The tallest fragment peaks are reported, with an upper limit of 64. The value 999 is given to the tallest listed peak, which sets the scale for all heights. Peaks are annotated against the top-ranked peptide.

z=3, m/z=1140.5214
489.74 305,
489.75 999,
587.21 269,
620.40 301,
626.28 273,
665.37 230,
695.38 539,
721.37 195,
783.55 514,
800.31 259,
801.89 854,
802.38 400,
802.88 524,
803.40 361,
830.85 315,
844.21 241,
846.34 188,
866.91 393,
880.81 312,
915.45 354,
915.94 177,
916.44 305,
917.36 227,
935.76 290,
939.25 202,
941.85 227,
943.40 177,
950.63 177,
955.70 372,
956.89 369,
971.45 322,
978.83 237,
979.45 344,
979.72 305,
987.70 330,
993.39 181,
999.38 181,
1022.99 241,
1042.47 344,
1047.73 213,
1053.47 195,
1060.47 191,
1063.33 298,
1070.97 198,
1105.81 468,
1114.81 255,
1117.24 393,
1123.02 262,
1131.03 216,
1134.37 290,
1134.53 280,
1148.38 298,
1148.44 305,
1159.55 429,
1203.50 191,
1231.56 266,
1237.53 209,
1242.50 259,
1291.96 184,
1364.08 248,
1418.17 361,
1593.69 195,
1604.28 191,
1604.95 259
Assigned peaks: {"y10^2+": 489.75, "y7": 695.38, "y16^2+": 801.89, "b7": 846.34, "y19^2+": 979.45, "y20^2+": 1022.99, "y22^2+": 1131.03, "precursor-H2O^3+": 1134.53, "b10": 1159.55}
ID: [+57.0215]-DPDSNPYSLLDTSEPEPPVDSEPGEPPPASAR
Match confidence: very low, 30%
Measured neutral mass: 3418.542 Da

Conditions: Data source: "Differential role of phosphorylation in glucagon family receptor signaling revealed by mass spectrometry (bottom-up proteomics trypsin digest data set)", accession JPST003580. Material from Homo sapiens was analysed. Recorded for this sample: strain: FreeStyle 293-F; material: cells; treatment: biotinylated GCGR agonist; dose: 1 µM; time: 10 min. The proteins were cleaved with trypsin.